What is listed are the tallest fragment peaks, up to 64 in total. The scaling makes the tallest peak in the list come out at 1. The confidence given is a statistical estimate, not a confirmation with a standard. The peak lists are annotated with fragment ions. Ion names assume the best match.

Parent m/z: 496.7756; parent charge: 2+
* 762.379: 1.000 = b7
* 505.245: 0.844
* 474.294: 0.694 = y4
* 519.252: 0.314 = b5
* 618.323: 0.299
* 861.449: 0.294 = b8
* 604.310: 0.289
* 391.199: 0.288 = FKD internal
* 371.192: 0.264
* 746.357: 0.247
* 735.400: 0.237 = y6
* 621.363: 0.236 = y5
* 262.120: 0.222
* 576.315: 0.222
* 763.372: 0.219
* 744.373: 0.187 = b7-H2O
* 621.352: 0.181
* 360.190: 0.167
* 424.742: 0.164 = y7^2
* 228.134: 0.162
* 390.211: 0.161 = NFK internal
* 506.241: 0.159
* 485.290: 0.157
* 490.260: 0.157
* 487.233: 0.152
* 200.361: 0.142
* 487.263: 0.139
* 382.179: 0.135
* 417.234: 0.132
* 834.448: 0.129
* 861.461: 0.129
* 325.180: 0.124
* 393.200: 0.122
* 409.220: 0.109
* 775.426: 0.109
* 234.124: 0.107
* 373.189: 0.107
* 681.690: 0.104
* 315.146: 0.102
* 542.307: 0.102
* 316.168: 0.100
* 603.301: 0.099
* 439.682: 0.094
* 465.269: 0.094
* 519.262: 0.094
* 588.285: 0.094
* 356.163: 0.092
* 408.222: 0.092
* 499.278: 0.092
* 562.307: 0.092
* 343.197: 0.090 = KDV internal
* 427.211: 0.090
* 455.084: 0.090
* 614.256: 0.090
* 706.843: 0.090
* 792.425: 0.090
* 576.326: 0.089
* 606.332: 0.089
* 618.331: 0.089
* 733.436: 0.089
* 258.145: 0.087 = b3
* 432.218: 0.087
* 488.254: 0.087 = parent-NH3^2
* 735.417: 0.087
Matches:
- SGLNFKDVL (confidence 99%)
Mods: none | Calculated mass: 991.5338 Da | Backbone bonds with an ion: 6 of 8 | Protein: AT-rich interactive domain-containing protein 5B (Arid5b, Q8BM75) | Taxon: Mus musculus | Order not shown by the fragments: S1-G2, K6-D7

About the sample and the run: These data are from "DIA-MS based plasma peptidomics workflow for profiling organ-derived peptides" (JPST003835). The sample originates from Mus musculus. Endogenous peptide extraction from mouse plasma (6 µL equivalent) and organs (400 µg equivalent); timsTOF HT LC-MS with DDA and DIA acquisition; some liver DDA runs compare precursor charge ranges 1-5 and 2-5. The spectra come from peptides that were not subjected to protease digestion. Analysis was carried out on timsTOF HT.